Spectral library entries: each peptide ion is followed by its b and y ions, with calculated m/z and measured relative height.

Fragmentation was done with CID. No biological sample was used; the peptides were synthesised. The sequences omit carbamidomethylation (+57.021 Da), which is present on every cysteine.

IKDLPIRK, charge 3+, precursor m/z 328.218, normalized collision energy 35
147.113	5 (y1)
235.652	8 (b4++)
242.186	9 (b2)
257.179	25 (y4++)
284.179	3 (b5++)
303.214	7 (y2)
313.721	75 (y5++)
340.721	2 (b6++)
357.213	28 (b3)
371.235	39 (y6++)
416.298	9 (y3)
418.771	10 (b7++)
435.282	100 (y7++)
470.297	3 (b4)
513.351	21 (y4)
626.435	3 (y5)

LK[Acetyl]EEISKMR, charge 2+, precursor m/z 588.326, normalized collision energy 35
175.119	4 (y1)
271.645	2 (b4++)
284.197	26 (b2)
306.159	8 (y2)
317.689	5 (y5++)
328.187	2 (b5++)
371.703	2 (b6++)
382.210	1 (y6++)
413.239	14 (b3)
434.254	8 (y3)
446.731	4 (y7++)
501.270	3 (b8++)
521.286	32 (y4)
531.784	41 (y8++)
542.282	13 (b4)
634.370	19 (y5)
655.366	5 (b5)
742.398	2 (b6)
763.413	28 (y6)
870.493	2 (b7)
892.456	100 (y7)
1001.534	8 (b8)
1062.561	2 (y8)

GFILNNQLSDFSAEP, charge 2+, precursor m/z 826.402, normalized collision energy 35
245.113	6 (y2)
316.150	5 (y3)
318.181	12 (b3)
403.182	15 (y4)
431.265	17 (b4)
545.308	8 (b5)
550.251	23 (y5)
659.351	15 (b6)
665.278	12 (y6)
752.310	36 (y7)
787.410	23 (b7)
865.394	18 (y8)
900.494	29 (b8)
987.526	17 (b9)
993.452	6 (y9)
1102.553	14 (b10)
1107.495	17 (y10)
1221.538	20 (y11)
1249.621	32 (b11)
1334.622	11 (y12)
1336.653	18 (b12)
1407.690	48 (b13)
1536.733	100 (b14)

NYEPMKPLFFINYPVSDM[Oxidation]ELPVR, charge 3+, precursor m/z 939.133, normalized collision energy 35
278.114	2 (b2)
371.240	30 (y3)
407.156	10 (b3)
484.324	5 (y4)
531.268	1 (y9++)
579.795	37 (y10++)
613.367	4 (y5)
634.313	4 (b10++)
635.249	3 (b5)
661.326	16 (y11++)
690.855	7 (b11++)
718.348	6 (y12++)
747.876	16 (b12++)
760.402	4 (y6)
763.344	4 (b6)
774.890	3 (y13++)
829.408	86 (b13++)
848.424	2 (y14++)
860.397	3 (b7)
875.429	11 (y7)
877.934	3 (b14++)
921.958	5 (y15++)
927.468	14 (b15++)
962.461	21 (y8)
970.984	2 (b16++)
973.481	2 (b8)
1027.027	5 (y17++)
1028.498	2 (b17++)
1061.530	7 (y9)
1091.074	2 (y18++)
1120.550	7 (b9)
1156.594	2 (y19++)
1158.582	100 (y10)
1166.537	9 (b19++)
1205.121	24 (y20++)
1223.079	78 (b20++)
1267.618	8 (b10)
1269.642	10 (y21++)
1271.605	1 (b21++)
1321.646	29 (y11)
1380.702	8 (b11)
1435.689	7 (y12)
1494.745	5 (b12)
1657.808	12 (b13)

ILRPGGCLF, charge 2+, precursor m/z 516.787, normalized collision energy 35
166.086	21 (y1)
227.175	7 (b2)
279.170	8 (y2)
377.705	11 (b7++)
383.277	65 (b3)
403.703	2 (y7++)
434.247	100 (b8++)
439.201	3 (y3)
460.245	2 (y8++)
480.329	2 (b4)
496.222	2 (y4)
537.351	1 (b5)
594.372	3 (b6)
650.297	61 (y6)
754.403	21 (b7)
806.398	29 (y7)
867.487	38 (b8)
919.482	2 (y8)